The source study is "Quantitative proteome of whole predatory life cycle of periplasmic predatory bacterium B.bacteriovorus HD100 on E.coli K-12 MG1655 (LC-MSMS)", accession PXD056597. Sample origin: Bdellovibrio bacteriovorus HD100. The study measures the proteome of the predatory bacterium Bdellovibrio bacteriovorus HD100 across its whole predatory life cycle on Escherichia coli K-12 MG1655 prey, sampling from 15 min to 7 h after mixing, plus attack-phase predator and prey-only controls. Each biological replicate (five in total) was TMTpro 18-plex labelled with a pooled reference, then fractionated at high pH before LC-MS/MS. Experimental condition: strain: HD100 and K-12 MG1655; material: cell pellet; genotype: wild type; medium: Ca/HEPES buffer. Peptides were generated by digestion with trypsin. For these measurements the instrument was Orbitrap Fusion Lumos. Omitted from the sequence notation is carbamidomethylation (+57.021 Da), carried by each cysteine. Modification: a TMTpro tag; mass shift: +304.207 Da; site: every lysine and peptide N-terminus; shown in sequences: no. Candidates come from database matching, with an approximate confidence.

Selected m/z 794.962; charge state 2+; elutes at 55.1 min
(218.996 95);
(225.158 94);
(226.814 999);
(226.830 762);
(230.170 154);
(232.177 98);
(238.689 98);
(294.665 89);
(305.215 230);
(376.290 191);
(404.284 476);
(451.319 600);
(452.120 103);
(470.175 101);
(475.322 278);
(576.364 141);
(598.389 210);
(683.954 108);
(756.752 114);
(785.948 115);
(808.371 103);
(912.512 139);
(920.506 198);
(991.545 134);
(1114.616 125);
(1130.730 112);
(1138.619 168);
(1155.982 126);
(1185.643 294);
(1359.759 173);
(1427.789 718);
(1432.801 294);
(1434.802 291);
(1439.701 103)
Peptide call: VATTNEAFK, 99%
PTMs: only the fixed ones | Elemental formula: C59[13C]14H119N13[15N]4O21 | Calculated monoisotopic mass: 1587.9118 Da | Intensity explained: 41% | Bond coverage: 7 of 8 | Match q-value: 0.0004 | Source protein: succinate dehydrogenase (sdhA, Q6MRQ0) | Precursor neutral mass: 1587.909 Da
Peaks accounted for: {"451.32": "y1+", "598.39": "y2+", "912.51": "y5+", "1114.62": "y7+", "1185.64": "y8+", "404.28": "b1+", "475.32": "b2+", "576.36": "b3+", "920.51": "b6+", "991.55": "b7+", "1138.62": "b8+", "376.29": "a1+", "785.95": "precursor-H2O++", "305.22": "intact tag"}